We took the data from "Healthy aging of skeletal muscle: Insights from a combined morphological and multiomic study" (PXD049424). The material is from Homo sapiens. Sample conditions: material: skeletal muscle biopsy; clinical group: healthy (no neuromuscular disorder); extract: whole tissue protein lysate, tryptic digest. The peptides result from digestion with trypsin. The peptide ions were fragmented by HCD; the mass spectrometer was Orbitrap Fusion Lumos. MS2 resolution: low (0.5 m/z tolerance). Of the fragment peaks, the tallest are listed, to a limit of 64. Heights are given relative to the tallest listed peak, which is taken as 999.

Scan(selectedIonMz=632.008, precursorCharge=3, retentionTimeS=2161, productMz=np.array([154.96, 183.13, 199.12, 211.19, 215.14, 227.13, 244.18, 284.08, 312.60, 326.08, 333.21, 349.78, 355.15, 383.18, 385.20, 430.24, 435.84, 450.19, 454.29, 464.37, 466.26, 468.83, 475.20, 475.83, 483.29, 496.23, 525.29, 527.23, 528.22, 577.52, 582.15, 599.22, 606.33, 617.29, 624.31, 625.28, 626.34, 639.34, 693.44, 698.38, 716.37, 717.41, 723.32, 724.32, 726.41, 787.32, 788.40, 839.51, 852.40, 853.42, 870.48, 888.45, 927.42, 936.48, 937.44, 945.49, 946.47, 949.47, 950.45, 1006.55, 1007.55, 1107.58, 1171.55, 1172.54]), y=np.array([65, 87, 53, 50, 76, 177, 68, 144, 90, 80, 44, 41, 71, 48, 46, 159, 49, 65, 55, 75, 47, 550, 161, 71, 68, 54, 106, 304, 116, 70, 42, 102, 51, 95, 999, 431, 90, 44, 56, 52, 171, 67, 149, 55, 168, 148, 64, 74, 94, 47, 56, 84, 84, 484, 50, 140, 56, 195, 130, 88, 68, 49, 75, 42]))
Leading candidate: KTQASTVATGPEVPPPWK [0.99]
Mods: none
Chemical formula: C86H136N22O26
Calculated mass: 1892.9996 Da
Matched intensity: 60%
Bonds covered: 12 of 17
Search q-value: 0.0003
Source protein: Titin (TTN, Q8WZ42)
Location: 329-346
Neutral mass: 1893.002 Da
Ion assignments: y5+ (624.31) | y5+ isotope (625.28) | y4+ (527.23) | y8+ (949.47) | b7+ (716.37) | y8++ (475.20) | y3+ (430.24) | y6+ (723.32) | b8+ (787.32) | b10+ (945.49) | y8+ isotope (950.45) | y4+ isotope (528.22) | b6-H2O+ (599.22) | b6+ (617.29) | y7+ (852.40) | y5++ (312.60) | y9+ (1006.55) | b9+ (888.45) | b10-H2O+ (927.42) | b4++ (215.14) | b12+ (1171.55) | y9+ isotope (1007.55) | b7+ isotope (717.41) | b8+ isotope (788.40) | b10+ isotope (946.47) | b9-H2O+ (870.48) | y6+ isotope (724.32) | b7-H2O+ (698.38) | y5-H2O+ (606.33) | b9-H2O++ (435.84) | y10+ (1107.58) | y7+ isotope (853.42) | y2+ (333.21) | y12++ (639.34) | b12+ isotope (1172.54)